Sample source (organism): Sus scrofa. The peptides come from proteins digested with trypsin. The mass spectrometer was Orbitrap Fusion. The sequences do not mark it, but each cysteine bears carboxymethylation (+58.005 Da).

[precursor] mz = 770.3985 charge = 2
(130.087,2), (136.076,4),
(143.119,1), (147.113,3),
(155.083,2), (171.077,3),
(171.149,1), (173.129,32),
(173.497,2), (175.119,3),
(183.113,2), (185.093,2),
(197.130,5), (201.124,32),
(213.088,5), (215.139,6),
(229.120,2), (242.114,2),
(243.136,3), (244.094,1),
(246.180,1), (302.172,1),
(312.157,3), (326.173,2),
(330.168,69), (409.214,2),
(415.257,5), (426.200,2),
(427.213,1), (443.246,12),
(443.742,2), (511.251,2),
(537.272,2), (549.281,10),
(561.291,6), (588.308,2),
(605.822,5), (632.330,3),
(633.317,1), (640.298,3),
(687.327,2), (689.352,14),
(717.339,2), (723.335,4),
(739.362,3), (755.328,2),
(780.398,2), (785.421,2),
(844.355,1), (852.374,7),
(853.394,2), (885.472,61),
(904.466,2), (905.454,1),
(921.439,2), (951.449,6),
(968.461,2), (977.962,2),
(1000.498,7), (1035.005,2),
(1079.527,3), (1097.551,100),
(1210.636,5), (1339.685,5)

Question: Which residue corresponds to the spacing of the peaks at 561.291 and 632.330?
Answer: Subtraction gives 71.039, which matches the residue mass of alanine (A) (71.037).

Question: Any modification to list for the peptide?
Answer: No, none.

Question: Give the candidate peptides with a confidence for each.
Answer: TVEIPDPVGAGEEVK
Certainty: almost certain

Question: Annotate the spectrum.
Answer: 130.087 is y1-NH3, 147.113 is y1, 173.129 is a2, 183.113 is b2-H2O, 185.093 is internal PD-CO, 197.130 is internal PV, 201.124 is b2, 213.088 is internal PD, 215.139 is internal EI-CO, 229.120 is internal VE, 243.136 is internal EI, 246.180 is y2, 302.172 is a3, 312.157 is b3-H2O, 326.173 is internal IPD, 330.168 is b3, 511.251 is internal PVGAGE, 537.272 is internal PDPVGA, 549.281 is y11(2+), 561.291 is y5, 605.822 is y12(2+), 632.330 is y6, 689.352 is y7, 885.472 is y9, 1000.498 is y10, 1097.551 is y11, 1210.636 is y12, 1339.685 is y13

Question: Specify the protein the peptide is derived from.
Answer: Protein-glutamine gamma-glutamyltransferase 2 (TGM2, A0A8D0VPR5), residues 644 to 658 (other genes whose proteins hold it: 1).

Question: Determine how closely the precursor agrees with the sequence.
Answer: m/z (calc) = 770.3987; error = -0.2 ppm.